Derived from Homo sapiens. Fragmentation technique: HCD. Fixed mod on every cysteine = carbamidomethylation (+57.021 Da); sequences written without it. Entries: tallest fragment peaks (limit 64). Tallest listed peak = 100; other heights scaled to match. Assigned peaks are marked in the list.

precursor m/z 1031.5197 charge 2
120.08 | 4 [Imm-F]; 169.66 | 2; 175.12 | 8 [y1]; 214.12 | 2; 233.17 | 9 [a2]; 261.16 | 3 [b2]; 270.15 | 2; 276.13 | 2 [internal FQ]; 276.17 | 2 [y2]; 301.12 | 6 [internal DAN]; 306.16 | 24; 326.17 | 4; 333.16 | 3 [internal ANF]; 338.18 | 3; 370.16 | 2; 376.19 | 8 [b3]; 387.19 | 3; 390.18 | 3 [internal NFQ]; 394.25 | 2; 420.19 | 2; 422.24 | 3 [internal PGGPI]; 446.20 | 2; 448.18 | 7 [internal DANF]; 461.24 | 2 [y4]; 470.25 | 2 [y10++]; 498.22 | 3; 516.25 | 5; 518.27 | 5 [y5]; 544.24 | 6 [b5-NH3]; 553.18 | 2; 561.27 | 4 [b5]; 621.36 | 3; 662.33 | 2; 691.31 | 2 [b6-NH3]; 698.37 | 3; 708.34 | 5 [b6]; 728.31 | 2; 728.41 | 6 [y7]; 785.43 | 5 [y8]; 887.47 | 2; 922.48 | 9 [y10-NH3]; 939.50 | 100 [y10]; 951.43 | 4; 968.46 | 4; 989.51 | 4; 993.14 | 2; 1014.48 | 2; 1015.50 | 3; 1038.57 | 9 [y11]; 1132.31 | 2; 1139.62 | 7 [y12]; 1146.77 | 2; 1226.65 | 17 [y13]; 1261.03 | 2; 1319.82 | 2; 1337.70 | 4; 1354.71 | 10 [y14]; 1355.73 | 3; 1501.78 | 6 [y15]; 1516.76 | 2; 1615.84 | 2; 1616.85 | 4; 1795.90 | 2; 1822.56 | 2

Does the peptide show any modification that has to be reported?
No reportable modification.

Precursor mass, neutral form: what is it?
2061.025 Da; that is (m/z − 1.00728) times 2.

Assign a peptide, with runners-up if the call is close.
FIDANFQSTVPGGPIGGQTR (prob. 0.99)